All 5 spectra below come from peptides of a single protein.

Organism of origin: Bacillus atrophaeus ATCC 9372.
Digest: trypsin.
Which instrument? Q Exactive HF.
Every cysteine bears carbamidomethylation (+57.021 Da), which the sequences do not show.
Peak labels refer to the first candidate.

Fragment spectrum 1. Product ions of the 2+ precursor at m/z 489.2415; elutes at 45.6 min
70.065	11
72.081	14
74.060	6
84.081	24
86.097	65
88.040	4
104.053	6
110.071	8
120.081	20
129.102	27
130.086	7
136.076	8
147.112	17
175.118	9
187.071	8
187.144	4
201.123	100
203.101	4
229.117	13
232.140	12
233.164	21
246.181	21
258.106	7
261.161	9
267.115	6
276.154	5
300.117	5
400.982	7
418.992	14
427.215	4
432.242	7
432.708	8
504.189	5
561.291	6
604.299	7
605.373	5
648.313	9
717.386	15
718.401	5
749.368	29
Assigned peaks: 147.112 is y1 +K, 246.181 is y2 +V, 432.242 is y4 +AD, 561.291 is y5 +E, 648.313 is y6 +S, 749.368 is y7 +T, 229.117 is b2 +DI, 129.102 is y1-H2O, 130.086 is y1-NH3, 88.040 is a1, 201.123 is a2, 187.071 is internal AD, 72.081 is imm(V), 74.060 is imm(T), 84.081 is imm(K-NH3), 86.097 is imm(L/I)
Assignment: DITSEADVK
ID confidence: near certain

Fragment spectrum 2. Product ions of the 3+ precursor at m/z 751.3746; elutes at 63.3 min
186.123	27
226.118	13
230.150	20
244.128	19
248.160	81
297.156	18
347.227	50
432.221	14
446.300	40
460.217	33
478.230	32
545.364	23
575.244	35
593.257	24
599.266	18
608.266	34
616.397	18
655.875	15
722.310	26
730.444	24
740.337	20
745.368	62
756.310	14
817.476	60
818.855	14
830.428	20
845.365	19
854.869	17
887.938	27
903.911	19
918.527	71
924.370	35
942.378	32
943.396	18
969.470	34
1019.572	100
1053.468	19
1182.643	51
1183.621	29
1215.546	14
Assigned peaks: 248.160 is y2 +TK, 347.227 is y3 +V, 446.300 is y4 +V, 545.364 is y5 +V, 616.397 is y6 +A, 730.444 is y7 +N, 817.476 is y8 +S, 918.527 is y9 +T, 1019.572 is y10 +T, 1182.643 is y11 +Y, 655.875 is y12 2+ +K, 830.428 is y15 2+ +FSD, 887.938 is y16 2+ +D, 969.470 is y17 2+ +Y, 478.230 is b4, 593.257 is b5 +D, 740.337 is b6 +F, 942.378 is b8 +SD, 818.855 is b14 2+, 903.911 is b16 2+ +AV, 230.150 is y2-H2O, 297.156 is b3-H2O, 460.217 is b4-H2O, 575.244 is b5-H2O, 722.310 is b6-H2O, 924.370 is b8-H2O, 1053.468 is b9-NH3, 1215.546 is b10-H2O, 608.266 is b10-H2O 2+, 845.365 is b15-H2O 2+, 745.368 is p-H2O 3+, 186.123 is internal GK, 244.128 is internal DK
Assignment: EGKYDFSDKYTTSNAVVVTK
ID confidence: near certain

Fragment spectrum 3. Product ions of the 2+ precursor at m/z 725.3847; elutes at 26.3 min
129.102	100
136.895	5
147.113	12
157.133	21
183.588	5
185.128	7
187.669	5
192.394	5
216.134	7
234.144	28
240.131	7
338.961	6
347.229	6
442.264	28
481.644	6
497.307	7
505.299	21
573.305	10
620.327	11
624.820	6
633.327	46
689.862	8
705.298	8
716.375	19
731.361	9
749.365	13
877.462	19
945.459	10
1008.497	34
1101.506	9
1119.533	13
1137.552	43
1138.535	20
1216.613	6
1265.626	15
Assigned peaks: 147.113 is y1 +K, 234.144 is y2 +S, 347.229 is y3 +L, 505.299 is y5 +GT, 620.327 is y6 +D, 749.365 is y7 +E, 877.462 is y8 +K, 1008.497 is y9 +M, 1137.552 is y10 +E, 1265.626 is y11 +K, 633.327 is y11 2+, 689.862 is y12 2+ +L, 185.128 is b2 +AL, 442.264 is b4 +KE, 573.305 is b5 +M, 945.459 is b8 +KED, 1216.613 is b11 +GTL, 129.102 is y1-H2O, 216.134 is y2-H2O, 731.361 is y7-H2O, 1119.533 is y10-H2O, 624.820 is y11-NH3 2+, 157.133 is a2, 716.375 is p-H2O 2+
Assignment: ALKEMKEDGTLSK
ID confidence: near certain

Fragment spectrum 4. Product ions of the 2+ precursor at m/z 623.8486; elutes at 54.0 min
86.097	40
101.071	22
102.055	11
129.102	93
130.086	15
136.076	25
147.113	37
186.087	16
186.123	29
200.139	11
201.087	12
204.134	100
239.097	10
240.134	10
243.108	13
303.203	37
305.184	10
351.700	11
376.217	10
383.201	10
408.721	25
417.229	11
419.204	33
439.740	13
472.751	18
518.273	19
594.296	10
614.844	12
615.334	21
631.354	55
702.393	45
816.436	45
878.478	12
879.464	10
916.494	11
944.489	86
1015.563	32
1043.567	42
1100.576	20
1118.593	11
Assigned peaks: 147.113 is y1 +K, 204.134 is y2 +G, 303.203 is y3 +V, 419.204 is b3 +RFD, 518.273 is b4 +V, 631.354 is b5 +I, 702.393 is b6 +A, 351.700 is b6 2+, 816.436 is b7 +N, 408.721 is b7 2+, 944.489 is b8 +Q, 472.751 is b8 2+, 1043.567 is b9 +V, 1100.576 is b10 +G, 129.102 is y1-H2O, 130.086 is y1-NH3, 186.123 is y2-H2O, 916.494 is a8, 1015.563 is a9, 614.844 is p-H2O 2+, 615.334 is p-NH3 2+, 186.087 is internal AN, 243.108 is internal NQ, 86.097 is imm(L/I), 101.071 is imm(Q)
Assignment: RFDVIANQVGK
ID confidence: near certain

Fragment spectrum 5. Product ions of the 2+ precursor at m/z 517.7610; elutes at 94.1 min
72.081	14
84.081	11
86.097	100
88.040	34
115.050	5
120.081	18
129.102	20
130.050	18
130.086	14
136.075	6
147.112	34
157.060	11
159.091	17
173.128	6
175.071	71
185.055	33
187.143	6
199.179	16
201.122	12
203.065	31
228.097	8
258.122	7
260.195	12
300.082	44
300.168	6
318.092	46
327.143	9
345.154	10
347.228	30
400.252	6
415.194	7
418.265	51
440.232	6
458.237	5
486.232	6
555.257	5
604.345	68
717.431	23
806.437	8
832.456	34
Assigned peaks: 147.112 is y1 +K, 260.195 is y2 +I, 347.228 is y3 +S, 418.265 is y4 +A, 604.345 is y5 +W, 717.431 is y6 +L, 832.456 is y7 +D, 203.065 is b2 +DS, 318.092 is b3 +D, 129.102 is y1-H2O, 130.086 is y1-NH3, 400.252 is y4-H2O, 201.122 is y4-NH3 2+, 185.055 is b2-H2O, 300.082 is b3-H2O, 88.040 is a1, 175.071 is a2, 258.122 is internal WA, 300.168 is internal LW, 327.143 is internal WAS-H2O, 345.154 is internal WAS, 415.194 is internal DLW, 458.237 is internal LWAS, 486.232 is internal DLWA, 84.081 is imm(K-NH3), 86.097 is imm(L/I), 159.091 is imm(W)
Assignment: DSDLWASIK
ID confidence: near certain

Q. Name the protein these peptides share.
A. Cystine ABC transporter (Substrate-binding lipoprotein) (BATR1942_20480, A0ABM5M4V6).

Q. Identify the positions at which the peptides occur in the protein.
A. DSDLWASIK (34-42), RFDVIANQVGK (105-115), EGKYDFSDKYTTSNAVVVTK (119-138), DITSEADVK (143-151), ALKEMKEDGTLSK (244-256).

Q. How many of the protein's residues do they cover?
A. 23% coverage, from 62 of 268 residues.